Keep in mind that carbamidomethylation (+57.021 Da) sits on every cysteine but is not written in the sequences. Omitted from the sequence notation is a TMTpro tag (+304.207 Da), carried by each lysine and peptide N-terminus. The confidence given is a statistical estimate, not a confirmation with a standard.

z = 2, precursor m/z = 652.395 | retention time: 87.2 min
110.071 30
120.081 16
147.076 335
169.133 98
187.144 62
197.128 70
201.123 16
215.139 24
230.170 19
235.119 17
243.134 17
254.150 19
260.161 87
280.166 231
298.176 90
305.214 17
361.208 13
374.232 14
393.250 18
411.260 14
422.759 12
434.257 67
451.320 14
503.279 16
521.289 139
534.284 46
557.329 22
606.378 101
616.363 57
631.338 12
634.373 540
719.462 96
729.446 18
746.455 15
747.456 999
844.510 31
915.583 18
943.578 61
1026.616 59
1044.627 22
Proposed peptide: ESLLPVTLQ (confidence 0.99)
Mods: only the fixed ones; Elemental formula: C53[13C]7H103N11[15N]2O18; Monoisotopic mass: 1302.7720 Da; Backbone bonds with an ion: 8 of 8; Protein match: Neuroplastin (Nptn, P97300); Location: 160-168; Protein's organism: Mus musculus; Measured neutral mass: 1302.775 Da; Specificity: one end was not made by the enzyme; Order not fixed by the main ion series: none
Annotation:
y1 147.076
internal PV-CO 169.133
internal TL-CO 187.144
internal PV 197.128
internal SL 201.123
internal TL 215.139
y2-NH3 243.134
y2 260.161
internal PVT-H2O 280.166
internal PVT 298.176
whole tag 305.214
y3 361.208
internal SLLP 411.260
b1 434.257
b2-H2O 503.279
b2 521.289
y5 557.329
a3 606.378
b3-H2O 616.363
b3 634.373
a4 719.462
b4-H2O 729.446
b4 747.456
b5 844.510
a6 915.583
b6 943.578
b7-H2O 1026.616
b7 1044.627

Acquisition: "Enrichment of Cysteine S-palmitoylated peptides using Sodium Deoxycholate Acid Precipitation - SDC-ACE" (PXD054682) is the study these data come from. The study covers Acyrthosiphon pisum and Mus musculus. Sample details: material: tissue membrane protein fraction (pooled TMT mix of six tissues); tmt channels: kidney, heart, brain, liver, brown adipose tissue, white adipose tissue (2 replicates each), tissue mixture; extract: SDC-ACE enriched de-palmitoylated peptides; method: TMTpro labelling, high pH RP fractionation, Orbitrap Exploris 480, HCD; fraction: high pH fraction 05. enzyme=trypsin. These are HCD spectra.